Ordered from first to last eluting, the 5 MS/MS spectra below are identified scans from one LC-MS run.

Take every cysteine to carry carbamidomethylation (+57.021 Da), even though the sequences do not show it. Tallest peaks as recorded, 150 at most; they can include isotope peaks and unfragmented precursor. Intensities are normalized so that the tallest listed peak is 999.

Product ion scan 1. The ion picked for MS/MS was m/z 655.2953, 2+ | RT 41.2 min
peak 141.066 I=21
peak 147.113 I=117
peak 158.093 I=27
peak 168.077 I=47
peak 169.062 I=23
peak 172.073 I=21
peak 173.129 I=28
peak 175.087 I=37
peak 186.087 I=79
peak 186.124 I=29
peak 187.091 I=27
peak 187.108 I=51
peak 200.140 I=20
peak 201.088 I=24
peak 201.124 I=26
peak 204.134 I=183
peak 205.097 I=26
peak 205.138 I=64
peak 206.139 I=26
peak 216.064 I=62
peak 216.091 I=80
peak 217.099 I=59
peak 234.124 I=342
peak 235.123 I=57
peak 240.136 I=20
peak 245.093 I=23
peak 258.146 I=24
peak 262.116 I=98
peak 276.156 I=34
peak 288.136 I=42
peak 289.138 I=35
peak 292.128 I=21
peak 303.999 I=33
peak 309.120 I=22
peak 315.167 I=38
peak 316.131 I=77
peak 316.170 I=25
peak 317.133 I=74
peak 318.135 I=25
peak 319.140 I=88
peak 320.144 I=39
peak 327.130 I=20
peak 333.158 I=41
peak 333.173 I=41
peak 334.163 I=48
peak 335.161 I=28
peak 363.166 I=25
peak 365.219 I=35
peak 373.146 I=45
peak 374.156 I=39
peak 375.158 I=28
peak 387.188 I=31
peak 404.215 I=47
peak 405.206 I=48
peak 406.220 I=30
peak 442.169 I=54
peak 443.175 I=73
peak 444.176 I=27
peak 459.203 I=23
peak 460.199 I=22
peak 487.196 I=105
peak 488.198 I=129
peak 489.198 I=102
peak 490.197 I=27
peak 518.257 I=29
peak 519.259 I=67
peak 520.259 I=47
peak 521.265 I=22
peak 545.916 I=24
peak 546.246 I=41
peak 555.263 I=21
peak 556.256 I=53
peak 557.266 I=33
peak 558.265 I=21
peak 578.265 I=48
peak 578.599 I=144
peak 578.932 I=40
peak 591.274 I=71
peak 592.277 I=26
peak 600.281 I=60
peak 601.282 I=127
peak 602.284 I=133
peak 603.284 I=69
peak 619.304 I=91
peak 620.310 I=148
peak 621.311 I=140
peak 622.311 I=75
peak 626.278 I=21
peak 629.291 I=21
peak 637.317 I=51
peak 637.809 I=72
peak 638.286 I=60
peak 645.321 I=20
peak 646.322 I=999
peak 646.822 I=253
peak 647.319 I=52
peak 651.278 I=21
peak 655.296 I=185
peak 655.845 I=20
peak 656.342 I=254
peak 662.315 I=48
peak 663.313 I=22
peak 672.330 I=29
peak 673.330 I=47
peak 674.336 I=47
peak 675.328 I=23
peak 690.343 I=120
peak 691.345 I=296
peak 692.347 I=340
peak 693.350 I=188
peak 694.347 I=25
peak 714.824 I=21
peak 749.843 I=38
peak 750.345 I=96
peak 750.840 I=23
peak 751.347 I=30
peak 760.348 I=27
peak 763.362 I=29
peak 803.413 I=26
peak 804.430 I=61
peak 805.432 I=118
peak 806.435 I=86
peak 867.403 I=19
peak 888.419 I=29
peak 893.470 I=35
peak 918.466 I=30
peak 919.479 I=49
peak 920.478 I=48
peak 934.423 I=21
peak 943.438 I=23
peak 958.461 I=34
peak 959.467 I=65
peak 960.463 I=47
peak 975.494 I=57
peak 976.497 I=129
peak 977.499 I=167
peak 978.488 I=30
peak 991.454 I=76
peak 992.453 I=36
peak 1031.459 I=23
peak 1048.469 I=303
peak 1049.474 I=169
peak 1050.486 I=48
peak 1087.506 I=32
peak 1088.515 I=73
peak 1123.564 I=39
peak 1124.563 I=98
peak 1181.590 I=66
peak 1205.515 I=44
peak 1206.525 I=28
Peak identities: 234.124 [a2], 1048.469 [y10], 655.296 [prec^2+], 1049.474 [y10 isotope], 147.113 [y1], 262.116 [b2], 319.140 [b3], 991.454 [y9], 591.274 [y4], 662.315 [y5], 1050.486 [y10 2nd isotope], 320.144 [b3 isotope], 992.453 [y9 isotope], 276.156 [y2], 387.188 [y3-18], 763.362 [y6], 592.277 [y4 isotope], 258.146 [y2-18], 245.093 [b2-17], 459.203 [y8-17^2+], 663.313 [y5 isotope], 934.423 [y8]
Rank 1: NFGGGNTAWEEK
How sure: 99%
Formula: C57H80N16O20; Mass error: +2.0 ppm; Matched intensity: 18%; Bonds covered: 8 of 11; Observed mass: 1308.576 Da
Further peaks fit a co-eluting peptide: QGFGNIATNAEGK/2 at m/z 653.82, with 186.087 [b2], 204.134 [y2], 333.158 [b3], 404.215 [y4], 518.257 [y5], 619.304 [y6], 690.343 [y7]

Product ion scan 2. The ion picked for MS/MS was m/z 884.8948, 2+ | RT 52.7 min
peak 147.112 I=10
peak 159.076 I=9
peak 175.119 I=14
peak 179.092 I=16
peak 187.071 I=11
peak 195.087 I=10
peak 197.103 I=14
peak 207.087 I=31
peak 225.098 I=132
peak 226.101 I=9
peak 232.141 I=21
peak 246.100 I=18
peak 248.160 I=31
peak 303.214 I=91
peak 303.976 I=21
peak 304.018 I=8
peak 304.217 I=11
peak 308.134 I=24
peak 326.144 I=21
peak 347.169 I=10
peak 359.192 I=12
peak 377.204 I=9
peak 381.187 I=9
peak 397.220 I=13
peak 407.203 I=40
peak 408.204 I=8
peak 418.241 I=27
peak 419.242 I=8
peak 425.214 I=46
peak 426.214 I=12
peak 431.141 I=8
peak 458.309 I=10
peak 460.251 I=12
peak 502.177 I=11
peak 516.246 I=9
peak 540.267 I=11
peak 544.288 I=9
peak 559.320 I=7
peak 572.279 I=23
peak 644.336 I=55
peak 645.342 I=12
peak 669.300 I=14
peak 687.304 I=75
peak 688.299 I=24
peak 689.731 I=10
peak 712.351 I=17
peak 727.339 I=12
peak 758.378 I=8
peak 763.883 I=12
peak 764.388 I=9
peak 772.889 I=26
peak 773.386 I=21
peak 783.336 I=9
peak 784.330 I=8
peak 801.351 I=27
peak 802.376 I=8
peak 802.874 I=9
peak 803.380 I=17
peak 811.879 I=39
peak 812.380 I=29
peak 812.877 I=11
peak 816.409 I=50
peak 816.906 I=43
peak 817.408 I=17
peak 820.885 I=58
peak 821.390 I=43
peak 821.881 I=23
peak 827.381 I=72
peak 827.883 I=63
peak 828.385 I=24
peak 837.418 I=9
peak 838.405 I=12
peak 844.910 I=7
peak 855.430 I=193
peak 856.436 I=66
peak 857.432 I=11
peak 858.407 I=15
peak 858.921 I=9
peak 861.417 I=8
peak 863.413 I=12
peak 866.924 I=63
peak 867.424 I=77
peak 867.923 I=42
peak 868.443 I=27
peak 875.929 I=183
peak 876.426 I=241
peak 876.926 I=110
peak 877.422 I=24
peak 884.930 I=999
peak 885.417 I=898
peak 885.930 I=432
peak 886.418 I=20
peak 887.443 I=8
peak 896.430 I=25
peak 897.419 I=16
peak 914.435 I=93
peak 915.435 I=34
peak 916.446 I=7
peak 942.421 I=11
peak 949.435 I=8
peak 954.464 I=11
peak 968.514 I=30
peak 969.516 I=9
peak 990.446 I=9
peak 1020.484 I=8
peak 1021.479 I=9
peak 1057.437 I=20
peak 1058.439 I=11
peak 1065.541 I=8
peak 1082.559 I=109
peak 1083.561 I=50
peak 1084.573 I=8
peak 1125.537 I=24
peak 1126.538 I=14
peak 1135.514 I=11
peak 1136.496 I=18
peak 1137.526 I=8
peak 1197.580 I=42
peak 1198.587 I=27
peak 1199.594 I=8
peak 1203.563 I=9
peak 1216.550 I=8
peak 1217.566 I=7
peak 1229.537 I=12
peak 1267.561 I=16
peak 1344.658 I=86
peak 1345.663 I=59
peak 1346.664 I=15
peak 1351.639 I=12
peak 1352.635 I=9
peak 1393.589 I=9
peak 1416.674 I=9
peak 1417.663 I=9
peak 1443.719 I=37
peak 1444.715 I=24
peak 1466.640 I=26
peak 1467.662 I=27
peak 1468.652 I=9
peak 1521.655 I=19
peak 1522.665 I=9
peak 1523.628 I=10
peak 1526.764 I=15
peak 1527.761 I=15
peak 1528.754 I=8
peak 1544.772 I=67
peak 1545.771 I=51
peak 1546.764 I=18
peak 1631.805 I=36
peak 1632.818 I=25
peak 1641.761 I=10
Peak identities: 827.381 [y7], 248.160 [y2], 828.385 [y7 isotope], 1057.437 [b8], 1521.655 [b12], 712.351 [y6], 359.192 [y3-18], 1229.537 [b10], 540.267 [y4], 942.421 [b7], 1058.439 [b8 isotope], 147.112 [y1], 1522.665 [b12 isotope], 990.446 [y8], 377.204 [y3]
Rank 1: DCRYALYDATYETK
How sure: 90%
Formula: C77H113N19O27S; Mass error: -1.3 ppm; Matched intensity: 4%; Bonds covered: 7 of 13; Observed mass: 1767.775 Da
Further peaks fit a co-eluting peptide: HSTVFDNLPNPEDRK/2 at m/z 884.94, with 225.098 [b2], 303.214 [y2], 326.144 [b3], 418.241 [y3], 425.214 [b4], 644.336 [y5], 758.378 [y6], 801.351 [b7], 855.430 [y7], 914.435 [b8], 968.514 [y8], 1082.559 [y9], 1125.537 [b10], 1197.580 [y10], 1344.658 [y11], 1351.639 [b12], 1443.719 [y12], 1544.772 [y13], 1631.805 [y14]

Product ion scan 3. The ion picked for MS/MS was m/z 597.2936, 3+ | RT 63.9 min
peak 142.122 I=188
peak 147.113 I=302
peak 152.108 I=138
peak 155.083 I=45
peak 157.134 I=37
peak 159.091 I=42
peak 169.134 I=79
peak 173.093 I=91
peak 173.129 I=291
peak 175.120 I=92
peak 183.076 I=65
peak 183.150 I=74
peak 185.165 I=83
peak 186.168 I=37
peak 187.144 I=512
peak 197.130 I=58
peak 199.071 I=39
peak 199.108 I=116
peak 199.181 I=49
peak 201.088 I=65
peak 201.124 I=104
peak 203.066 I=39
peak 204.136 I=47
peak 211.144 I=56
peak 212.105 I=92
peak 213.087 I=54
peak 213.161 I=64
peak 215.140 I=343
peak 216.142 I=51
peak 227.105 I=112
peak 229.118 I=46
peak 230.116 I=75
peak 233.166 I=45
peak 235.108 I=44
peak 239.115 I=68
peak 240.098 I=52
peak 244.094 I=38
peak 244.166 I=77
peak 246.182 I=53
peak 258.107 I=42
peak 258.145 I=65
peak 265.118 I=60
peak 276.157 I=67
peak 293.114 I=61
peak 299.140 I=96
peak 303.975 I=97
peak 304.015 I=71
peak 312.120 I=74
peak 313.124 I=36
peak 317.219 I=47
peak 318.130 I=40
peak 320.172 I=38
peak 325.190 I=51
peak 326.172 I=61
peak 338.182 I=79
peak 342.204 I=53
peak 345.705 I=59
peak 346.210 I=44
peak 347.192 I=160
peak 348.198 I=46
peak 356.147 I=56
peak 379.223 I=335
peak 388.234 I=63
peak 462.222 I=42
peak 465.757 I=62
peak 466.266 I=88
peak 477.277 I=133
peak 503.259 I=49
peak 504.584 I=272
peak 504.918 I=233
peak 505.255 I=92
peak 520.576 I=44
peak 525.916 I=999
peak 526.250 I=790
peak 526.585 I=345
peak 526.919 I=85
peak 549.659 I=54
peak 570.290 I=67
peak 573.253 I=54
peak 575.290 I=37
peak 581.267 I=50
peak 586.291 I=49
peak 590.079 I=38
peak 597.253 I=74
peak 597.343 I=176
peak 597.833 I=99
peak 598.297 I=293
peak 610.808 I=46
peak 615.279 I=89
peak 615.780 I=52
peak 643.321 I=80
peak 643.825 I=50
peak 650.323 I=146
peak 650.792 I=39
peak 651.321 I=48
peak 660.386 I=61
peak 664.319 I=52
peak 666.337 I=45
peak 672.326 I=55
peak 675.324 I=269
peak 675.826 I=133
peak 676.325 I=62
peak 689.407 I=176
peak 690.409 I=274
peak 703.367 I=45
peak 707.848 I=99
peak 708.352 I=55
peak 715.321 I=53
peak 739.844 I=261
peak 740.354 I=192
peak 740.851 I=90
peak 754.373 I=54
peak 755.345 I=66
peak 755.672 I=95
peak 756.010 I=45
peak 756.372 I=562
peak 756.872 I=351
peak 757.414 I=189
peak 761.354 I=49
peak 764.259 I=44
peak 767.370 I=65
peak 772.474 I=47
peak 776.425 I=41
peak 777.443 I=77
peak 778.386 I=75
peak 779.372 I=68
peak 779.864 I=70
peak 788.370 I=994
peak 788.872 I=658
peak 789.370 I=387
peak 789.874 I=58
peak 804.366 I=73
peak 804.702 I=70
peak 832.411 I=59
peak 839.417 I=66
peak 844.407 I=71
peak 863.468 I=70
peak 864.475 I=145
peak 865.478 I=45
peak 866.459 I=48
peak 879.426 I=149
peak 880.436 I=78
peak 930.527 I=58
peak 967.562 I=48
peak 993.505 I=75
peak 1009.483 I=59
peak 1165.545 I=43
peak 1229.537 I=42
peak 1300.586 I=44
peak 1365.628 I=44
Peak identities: 525.916 [y13^3+], 788.370 [y13^2+], 526.250 [y13^3+ isotope], 788.872 [y13^2+ isotope], 756.372 [y13-64^2+], 187.144 [a2], 789.370 [y13^2+ 2nd isotope], 756.872 [y13-64^2+ isotope], 526.585 [y13^3+ 2nd isotope], 215.140 [b2], 147.113 [y1], 675.324 [y6], 739.844 [y12^2+], 347.192 [y3], 707.848 [y12-64^2+], 526.919 [y13^3+ 3rd isotope], 804.366 [y7-18], 779.864 [y13-17^2+], 779.372 [y13-18^2+], 276.157 [y2], 258.145 [y2-18], 676.325 [y6 isotope], 789.874 [y13^2+ 3rd isotope], 197.130 [b2-18], 356.147 [internal-PEE], 708.352 [y12-64^2+ isotope], 754.373 [internal-PEEIER], 216.142 [b2 isotope], 610.808 [y10^2+], 348.198 [y3 isotope], 462.222 [y4]
Rank 1: LTPEEIERM[+15.9949]VNDAEK
How sure: 99%
Formula: C74H124N20O29S; Mass error: +1.4 ppm; Matched intensity: 45%; Bonds covered: 8 of 14; Observed mass: 1788.859 Da
Further peaks fit a co-eluting peptide: KVDDDLGTIENLEEAK/3 at m/z 596.97, with 573.253 [b5], 703.367 [y6], 832.411 [y7], 844.407 [b8]

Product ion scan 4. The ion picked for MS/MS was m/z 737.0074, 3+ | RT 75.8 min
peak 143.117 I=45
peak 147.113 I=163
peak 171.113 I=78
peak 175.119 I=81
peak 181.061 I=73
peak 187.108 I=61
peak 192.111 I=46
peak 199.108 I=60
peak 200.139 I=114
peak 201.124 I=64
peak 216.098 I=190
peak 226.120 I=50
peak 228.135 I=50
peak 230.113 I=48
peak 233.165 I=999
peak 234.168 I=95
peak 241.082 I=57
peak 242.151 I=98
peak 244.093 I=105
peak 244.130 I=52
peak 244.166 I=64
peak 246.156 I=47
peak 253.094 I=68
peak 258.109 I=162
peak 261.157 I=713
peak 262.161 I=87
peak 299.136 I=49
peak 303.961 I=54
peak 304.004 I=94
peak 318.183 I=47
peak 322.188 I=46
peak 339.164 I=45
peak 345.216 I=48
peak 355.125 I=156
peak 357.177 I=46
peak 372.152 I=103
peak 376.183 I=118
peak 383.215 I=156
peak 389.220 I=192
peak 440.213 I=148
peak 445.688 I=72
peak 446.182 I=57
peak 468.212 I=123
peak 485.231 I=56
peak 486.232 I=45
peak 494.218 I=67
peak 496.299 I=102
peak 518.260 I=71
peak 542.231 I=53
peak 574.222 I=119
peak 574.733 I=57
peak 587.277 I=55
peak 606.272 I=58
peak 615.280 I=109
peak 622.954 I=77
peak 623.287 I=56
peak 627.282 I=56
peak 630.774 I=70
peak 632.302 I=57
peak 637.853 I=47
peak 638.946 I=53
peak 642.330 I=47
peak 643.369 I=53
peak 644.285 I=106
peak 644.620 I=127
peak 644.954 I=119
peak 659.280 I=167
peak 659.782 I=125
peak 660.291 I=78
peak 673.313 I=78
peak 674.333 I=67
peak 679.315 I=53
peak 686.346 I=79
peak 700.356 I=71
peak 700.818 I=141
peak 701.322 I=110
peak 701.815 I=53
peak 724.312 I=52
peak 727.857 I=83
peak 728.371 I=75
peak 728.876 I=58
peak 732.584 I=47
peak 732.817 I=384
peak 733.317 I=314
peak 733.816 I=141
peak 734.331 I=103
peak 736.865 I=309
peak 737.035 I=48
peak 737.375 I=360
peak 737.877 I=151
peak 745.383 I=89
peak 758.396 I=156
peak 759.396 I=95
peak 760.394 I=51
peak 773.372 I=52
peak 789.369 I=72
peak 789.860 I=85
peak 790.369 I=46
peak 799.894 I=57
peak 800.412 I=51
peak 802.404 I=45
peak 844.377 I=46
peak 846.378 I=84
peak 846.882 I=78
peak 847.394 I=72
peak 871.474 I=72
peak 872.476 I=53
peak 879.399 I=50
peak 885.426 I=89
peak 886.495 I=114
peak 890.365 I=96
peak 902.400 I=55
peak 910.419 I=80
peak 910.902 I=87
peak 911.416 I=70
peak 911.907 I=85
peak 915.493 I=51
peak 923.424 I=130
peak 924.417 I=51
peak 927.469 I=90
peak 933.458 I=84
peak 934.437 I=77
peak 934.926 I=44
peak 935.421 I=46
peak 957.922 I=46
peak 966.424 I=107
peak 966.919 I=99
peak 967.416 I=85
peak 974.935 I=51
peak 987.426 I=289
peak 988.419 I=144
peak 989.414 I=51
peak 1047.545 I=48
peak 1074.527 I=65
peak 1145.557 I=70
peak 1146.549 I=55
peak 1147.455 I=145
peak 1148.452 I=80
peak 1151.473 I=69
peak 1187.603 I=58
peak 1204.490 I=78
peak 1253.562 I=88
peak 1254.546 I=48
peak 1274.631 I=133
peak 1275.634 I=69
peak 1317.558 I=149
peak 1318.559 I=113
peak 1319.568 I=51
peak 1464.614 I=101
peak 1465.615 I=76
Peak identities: 233.165 [a2], 261.157 [b2], 732.817 [y12^2+], 733.317 [y12^2+ isotope], 987.426 [y8], 389.220 [b3], 216.098 [internal-EN-28], 659.280 [y11^2+], 147.113 [y1], 258.109 [internal-QE], 1317.558 [y11], 1147.455 [y9], 733.816 [y12^2+ 2nd isotope], 700.818 [y12-64^2+], 923.424 [y8-64], 659.782 [y11^2+ isotope], 574.222 [y9^2+], 376.183 [y3], 200.139 [internal-NI-28], 1318.559 [y11 isotope], 701.322 [y12-64^2+ isotope], 615.280 [b5-17], 966.424 [b16-17^2+], 244.093 [internal-EN], 372.152 [internal-QEN], 1464.614 [y12], 966.919 [b16-17^2+ isotope], 242.151 [internal-IQ], 890.365 [y7], 234.168 [a2 isotope], 745.383 [b6], 1253.562 [y11-64], 910.902 [y15^2+], 262.161 [b2 isotope], 967.416 [b16-17^2+ 2nd isotope], 846.378 [y14^2+], 1148.452 [y9 isotope], 846.882 [y14^2+ isotope], 171.113 [internal-GI], 1465.615 [y12 isotope], 728.371 [b6-17], 789.369 [y13^2+], 445.688 [y7^2+], 518.260 [b4], 630.774 [y10^2+], 494.218 [y8^2+], 606.272 [y5], 632.302 [b5], 627.282 [y11-64^2+], 902.400 [y15-17^2+], 542.231 [y9-64^2+], 724.312 [y12-17^2+], 244.130 [y2-17], 1319.568 [y11 2nd isotope], 974.935 [b16^2+], 228.135 [internal-NI], 230.113 [internal-QE-28], 318.183 [internal-IFG], 844.377 [b14-17^2+], 357.177 [internal-ENI], 143.117 [internal-GI-28], 339.164 [internal-ENI-18]
Rank 1: FIQENIFGICPHM[+15.9949]TEDNK
How sure: 99%
Formula: C96H145N25O31S2; Mass error: +1.1 ppm; Matched intensity: 53%; Bonds covered: 14 of 17; Observed mass: 2208.000 Da

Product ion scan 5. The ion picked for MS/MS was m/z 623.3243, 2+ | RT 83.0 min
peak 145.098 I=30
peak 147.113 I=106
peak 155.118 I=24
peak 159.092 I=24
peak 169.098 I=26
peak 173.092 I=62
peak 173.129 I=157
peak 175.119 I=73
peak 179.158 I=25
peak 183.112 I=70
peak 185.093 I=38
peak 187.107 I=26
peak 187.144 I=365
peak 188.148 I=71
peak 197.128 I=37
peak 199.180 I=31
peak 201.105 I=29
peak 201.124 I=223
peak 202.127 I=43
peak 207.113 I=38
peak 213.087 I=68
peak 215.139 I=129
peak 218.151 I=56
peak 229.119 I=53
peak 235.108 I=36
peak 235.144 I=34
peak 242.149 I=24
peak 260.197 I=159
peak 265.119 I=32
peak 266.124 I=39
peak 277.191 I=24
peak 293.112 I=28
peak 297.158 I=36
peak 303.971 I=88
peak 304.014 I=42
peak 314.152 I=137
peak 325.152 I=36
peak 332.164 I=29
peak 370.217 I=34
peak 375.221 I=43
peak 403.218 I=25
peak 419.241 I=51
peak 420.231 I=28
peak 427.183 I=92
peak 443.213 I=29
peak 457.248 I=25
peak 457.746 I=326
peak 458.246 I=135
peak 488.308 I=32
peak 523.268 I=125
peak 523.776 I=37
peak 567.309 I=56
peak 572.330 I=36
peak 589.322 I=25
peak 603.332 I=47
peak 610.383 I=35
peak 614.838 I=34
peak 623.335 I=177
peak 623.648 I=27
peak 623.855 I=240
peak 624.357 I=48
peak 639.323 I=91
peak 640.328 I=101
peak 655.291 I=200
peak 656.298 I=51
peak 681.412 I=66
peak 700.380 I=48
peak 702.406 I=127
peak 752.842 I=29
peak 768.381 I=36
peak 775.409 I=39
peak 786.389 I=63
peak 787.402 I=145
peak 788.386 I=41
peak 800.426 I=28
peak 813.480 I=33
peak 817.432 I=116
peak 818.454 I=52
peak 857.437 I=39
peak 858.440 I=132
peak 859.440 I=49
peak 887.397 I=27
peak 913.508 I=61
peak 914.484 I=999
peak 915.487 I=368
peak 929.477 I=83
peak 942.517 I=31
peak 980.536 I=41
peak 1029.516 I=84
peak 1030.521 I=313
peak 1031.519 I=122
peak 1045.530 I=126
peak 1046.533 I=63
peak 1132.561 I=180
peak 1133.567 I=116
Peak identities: 914.484 [y8], 915.487 [y8 isotope], 457.746 [y8^2+], 201.124 [b2], 655.291 [internal-PDVDLD], 1132.561 [y10], 260.197 [y2], 173.129 [a2], 314.152 [b3-18], 458.246 [y8^2+ isotope], 702.406 [y6], 1045.530 [y9], 523.268 [y9^2+], 817.432 [y7], 1133.567 [y10 isotope], 147.113 [y1], 427.183 [internal-PDVD], 183.112 [b2-18], 213.087 [internal-PD], 1046.533 [y9 isotope], 229.119 [internal-DL], 656.298 [internal-PDVDLD isotope], 603.332 [y5], 202.127 [b2 isotope], 375.221 [y3], 185.093 [internal-PD-28], 488.308 [y4], 332.164 [b3], 443.213 [internal-DVDL]
Rank 1: ISMPDVDLDLK
How sure: 99%
Formula: C54H92N12O19S; Mass error: +1.4 ppm; Matched intensity: 51%; Bonds covered: 10 of 10; Observed mass: 1244.634 Da
Further peaks fit a co-eluting peptide: TITAAFGYPFR/2 at m/z 622.33, with 175.119 [y1], 215.139 [b2], 419.241 [y3], 639.323 [y5], 857.437 [y7], 1029.516 [y9]

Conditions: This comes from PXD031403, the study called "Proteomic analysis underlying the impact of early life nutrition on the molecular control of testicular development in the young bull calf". Source species: Bos taurus. The sample: material: testes parenchyma. Proteolysis was carried out with trypsin. Spectra from Q Exactive, fragmentation method HCD.